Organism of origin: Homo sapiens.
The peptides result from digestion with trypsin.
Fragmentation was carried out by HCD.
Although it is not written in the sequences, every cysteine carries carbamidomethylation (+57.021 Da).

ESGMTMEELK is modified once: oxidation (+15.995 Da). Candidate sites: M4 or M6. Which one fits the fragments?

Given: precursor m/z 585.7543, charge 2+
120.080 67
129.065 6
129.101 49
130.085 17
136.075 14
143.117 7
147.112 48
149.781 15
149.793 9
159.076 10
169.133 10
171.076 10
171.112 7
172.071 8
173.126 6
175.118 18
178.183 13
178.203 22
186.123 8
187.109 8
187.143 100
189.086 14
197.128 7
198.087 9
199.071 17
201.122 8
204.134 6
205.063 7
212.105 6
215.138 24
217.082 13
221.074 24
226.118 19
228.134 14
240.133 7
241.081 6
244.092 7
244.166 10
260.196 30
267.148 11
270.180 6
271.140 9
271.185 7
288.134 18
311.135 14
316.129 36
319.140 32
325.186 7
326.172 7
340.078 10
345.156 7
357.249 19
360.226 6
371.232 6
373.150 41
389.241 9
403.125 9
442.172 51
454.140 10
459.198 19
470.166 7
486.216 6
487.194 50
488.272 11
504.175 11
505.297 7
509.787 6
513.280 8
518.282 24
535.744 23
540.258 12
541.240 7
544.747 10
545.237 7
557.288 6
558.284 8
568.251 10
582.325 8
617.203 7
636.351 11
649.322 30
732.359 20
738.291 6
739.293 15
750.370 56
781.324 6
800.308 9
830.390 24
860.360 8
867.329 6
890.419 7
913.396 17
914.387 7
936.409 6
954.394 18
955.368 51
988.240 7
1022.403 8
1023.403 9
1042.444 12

site: M4 | peptide: ESGM[Oxidation]TMEELK. Ion(s) y5 at 649.322 and y6 at 750.370: match for M4, no match for M6.

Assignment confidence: 0.99
Assignments: 129.101 = y1-H2O, 130.085 = y1-NH3, 147.112 = y1, 189.086 = a2, 199.071 = b2-H2O, 217.082 = b2, 260.196 = y2, 371.232 = y3-H2O, 389.241 = y3, 403.125 = b4-H2O, 504.175 = b5-H2O, 518.282 = y4, 649.322 = y5, 732.359 = y6-H2O, 750.370 = y6, 936.409 = y8-H2O